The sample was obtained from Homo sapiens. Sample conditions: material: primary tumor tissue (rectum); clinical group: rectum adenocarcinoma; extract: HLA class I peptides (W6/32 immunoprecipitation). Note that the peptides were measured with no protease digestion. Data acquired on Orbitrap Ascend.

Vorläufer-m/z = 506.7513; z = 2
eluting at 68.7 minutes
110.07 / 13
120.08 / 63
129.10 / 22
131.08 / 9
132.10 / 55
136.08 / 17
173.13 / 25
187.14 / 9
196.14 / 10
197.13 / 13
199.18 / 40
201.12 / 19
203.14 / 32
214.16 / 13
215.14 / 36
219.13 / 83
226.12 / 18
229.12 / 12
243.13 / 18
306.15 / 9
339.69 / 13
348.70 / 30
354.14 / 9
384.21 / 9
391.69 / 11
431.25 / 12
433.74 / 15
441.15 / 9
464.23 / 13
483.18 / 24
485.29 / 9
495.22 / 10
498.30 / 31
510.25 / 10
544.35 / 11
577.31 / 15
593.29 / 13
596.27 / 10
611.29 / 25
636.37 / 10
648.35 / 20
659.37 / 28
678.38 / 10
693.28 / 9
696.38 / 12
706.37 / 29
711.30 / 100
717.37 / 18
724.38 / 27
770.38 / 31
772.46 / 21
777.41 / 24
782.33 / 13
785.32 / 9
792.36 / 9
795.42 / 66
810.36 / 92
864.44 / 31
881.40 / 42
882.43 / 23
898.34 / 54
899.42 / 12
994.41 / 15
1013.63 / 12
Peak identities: 132.10: y1 | 203.14: y2 | 354.14: b3 | 483.18: b4 | 596.27: b5 | 711.30: b6 | 810.36: b7 | 881.40: b8 | 693.28: b6-H2O | 792.36: b7-H2O | 495.22: internal-HELD | 110.07: imm(H)
Match: SEHELDVAL [confident]
Mods: none
Mass error: +0.7 ppm
Bonds covered: 6 of 8
Protein: Microtubule cross-linking factor 2 (MTCL2, O94964)
Residues: 549-557
Order not shown by the fragments: S1-H3
Likely interfering peptide: FPQHTIASL (2+), giving 219.13: y2 | 510.25: b4 | 611.29: b5 | 724.38: b6 | 795.42: b7